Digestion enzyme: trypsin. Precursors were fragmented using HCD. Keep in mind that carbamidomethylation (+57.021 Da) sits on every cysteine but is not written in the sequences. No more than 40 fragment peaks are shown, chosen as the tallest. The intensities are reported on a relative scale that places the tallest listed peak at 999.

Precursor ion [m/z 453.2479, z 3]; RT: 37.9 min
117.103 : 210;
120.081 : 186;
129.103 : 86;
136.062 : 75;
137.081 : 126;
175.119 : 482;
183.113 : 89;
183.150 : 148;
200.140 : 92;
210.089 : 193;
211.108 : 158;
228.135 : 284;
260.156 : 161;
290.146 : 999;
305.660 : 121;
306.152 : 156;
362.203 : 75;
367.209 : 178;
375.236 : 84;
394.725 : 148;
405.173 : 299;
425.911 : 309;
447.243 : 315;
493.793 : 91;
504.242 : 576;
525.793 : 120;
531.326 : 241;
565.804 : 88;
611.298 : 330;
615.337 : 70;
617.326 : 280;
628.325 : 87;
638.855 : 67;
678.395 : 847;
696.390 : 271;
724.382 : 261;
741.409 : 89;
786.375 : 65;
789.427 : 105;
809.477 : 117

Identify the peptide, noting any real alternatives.
QVRPM[Oxidation]LLVDDR (almost certain)

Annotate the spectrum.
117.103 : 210 ?;
120.081 : 186 ?;
129.103 : 86 ?;
136.062 : 75 ?;
137.081 : 126 ?;
175.119 : 482 y1;
183.113 : 89 ?;
183.150 : 148 ?;
200.140 : 92 a2;
210.089 : 193 ?;
211.108 : 158 b2-NH3;
228.135 : 284 b2;
260.156 : 161 ?;
290.146 : 999 y2;
305.660 : 121 b5-H2O++;
306.152 : 156 b5-NH3++;
362.203 : 75 b6-H2O++;
367.209 : 178 b3-NH3;
375.236 : 84 ?;
394.725 : 148 ?;
405.173 : 299 y3;
425.911 : 309 ?;
447.243 : 315 p-H2O+++;
493.793 : 91 ?;
504.242 : 576 y4;
525.793 : 120 b9-H2O++;
531.326 : 241 ?;
565.804 : 88 y9++;
611.298 : 330 b5-NH3;
615.337 : 70 y10++;
617.326 : 280 y5;
628.325 : 87 b5;
638.855 : 67 ?;
678.395 : 847 ?;
696.390 : 271 ?;
724.382 : 261 b6-NH3;
741.409 : 89 b6;
786.375 : 65 ?;
789.427 : 105 ?;
809.477 : 117 ?